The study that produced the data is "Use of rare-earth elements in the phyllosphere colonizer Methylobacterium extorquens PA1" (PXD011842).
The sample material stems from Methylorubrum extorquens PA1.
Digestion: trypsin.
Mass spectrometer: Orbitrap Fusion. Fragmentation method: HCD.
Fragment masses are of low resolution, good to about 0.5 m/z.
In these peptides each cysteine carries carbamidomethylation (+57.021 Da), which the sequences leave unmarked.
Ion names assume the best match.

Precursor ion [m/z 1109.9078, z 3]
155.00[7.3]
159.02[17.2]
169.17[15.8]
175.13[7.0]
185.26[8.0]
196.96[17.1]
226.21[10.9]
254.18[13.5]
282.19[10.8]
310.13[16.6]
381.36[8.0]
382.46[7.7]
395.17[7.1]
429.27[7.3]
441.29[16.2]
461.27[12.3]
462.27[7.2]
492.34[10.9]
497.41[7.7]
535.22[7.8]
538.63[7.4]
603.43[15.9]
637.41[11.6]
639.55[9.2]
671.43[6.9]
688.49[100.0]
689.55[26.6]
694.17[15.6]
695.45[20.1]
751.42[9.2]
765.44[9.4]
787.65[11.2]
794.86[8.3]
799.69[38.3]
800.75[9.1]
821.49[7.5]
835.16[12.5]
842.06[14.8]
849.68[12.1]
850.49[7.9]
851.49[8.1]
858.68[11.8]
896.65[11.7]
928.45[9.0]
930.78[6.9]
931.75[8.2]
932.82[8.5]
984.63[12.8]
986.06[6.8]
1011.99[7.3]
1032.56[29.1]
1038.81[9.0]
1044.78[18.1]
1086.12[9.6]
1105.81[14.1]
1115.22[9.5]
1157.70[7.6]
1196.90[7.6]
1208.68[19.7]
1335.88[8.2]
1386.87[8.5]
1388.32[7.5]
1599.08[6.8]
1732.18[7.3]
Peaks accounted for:
m/z 175.13: y(1) +R
m/z 492.34: y(4) +TTD
m/z 688.49: y(6) +PV
m/z 787.65: y(7) +V
m/z 858.68: y(8) +A
m/z 1044.78: y(10) +DA
m/z 1157.70: y(11) +L
m/z 799.69: y(15)++
m/z 835.16: y(16)++ +A
m/z 381.36: b(7)++
m/z 1386.87: b(13)
m/z 694.17: b(13)++
m/z 1086.12: b(20)++
m/z 671.43: y(6)-NH3
m/z 1599.08: y(30)-H2O++
m/z 821.49: b(15)-H2O++
m/z 159.02: Imm-W
m/z 689.55: y(6) isotope
Interpretation: LGWVAPHEGVLNIWSAPIDDLDAAVPVTTDR, good, 90%
Theoretical neutral mass: 3326.6935 Da
Explained intensity: 39%
Backbone bonds with an ion: 11 of 30
Precursor neutral mass: 3326.702 Da